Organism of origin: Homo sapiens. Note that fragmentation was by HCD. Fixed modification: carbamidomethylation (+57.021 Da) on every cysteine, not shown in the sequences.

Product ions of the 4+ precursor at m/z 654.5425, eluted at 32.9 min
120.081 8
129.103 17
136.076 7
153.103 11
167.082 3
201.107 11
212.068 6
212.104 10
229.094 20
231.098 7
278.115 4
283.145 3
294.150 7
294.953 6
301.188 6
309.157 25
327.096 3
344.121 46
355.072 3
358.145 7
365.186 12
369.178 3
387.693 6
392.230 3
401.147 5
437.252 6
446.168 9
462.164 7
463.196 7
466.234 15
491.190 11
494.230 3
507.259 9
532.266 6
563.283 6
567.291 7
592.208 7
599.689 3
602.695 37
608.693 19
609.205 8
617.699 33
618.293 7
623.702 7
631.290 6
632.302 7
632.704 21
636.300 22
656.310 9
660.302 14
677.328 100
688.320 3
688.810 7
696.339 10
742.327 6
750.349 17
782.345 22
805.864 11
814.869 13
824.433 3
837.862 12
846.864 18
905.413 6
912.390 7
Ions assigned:
- b6-18, 677.328
- int(PPN), 309.157
- y13^2+, 782.345
- y14^2+, 846.864
- y13-64^2+, 750.349
- y1-18, 129.103
- b4-18, 466.234
- y14-64^2+, 814.869
- y3, 365.186
- y14-18^2+, 837.862
- y6-64, 696.339
- a2, 231.098
- y5-64, 567.291
- int(PME), 358.145
- y2, 294.150
- y15^2+, 912.390
- y6-18, 742.327
- b8-18, 905.413
- y3-64, 301.188
- y5, 631.290
- b7-18^2+, 387.693
- b5-18, 563.283
- int(KPPN), 437.252
- y4, 494.230
- y7-64, 824.433
- y11^2+, 688.320
- b3-18, 369.178
Plausible peptides:
- EEKPPNPMEGMTEEQKEHEAM[+15.9949]K (0.90)
PTMs: oxidation on M21; Elemental formula: C107H171N29O41S3; Theoretical neutral mass: 2614.1349 Da; Error: +2.3 ppm; Intensity explained: 46%; Source protein: Chaperone Ric-8A (RIC8A, Q9NPQ8); Taxon: Homo sapiens; Measured neutral mass: 2614.141 Da; Order taken from the database: E1-P7, G10-M11, T12-E17, M21-K22